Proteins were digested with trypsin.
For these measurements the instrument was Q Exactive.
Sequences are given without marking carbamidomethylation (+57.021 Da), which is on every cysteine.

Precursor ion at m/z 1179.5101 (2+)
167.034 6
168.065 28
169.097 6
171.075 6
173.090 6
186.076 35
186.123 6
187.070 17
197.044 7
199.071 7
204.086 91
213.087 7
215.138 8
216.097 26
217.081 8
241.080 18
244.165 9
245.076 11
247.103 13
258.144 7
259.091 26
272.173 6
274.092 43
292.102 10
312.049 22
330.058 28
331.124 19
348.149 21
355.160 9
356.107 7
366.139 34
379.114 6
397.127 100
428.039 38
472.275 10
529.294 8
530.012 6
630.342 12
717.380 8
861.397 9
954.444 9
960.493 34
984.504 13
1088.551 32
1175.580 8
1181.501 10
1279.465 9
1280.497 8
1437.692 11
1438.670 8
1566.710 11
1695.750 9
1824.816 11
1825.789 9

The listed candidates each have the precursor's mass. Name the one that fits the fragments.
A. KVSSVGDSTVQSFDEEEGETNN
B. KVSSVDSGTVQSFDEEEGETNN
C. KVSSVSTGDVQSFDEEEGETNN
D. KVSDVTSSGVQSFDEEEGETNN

KVSDVTSSGVQSFDEEEGETNN, candidate D.

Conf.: very high, 99%
Ion assignments:
* 247.103 = y2+
* 331.124 = y3-NH3+
* 348.149 = y3+
* 529.294 = b5+
* 630.342 = b6+
* 717.380 = b7+
* 960.493 = b10+
* 1088.551 = b11+
* 1175.580 = b12+
* 1437.692 = b14+
* 1566.710 = b15+
* 1695.750 = b16+
* 1824.816 = b17+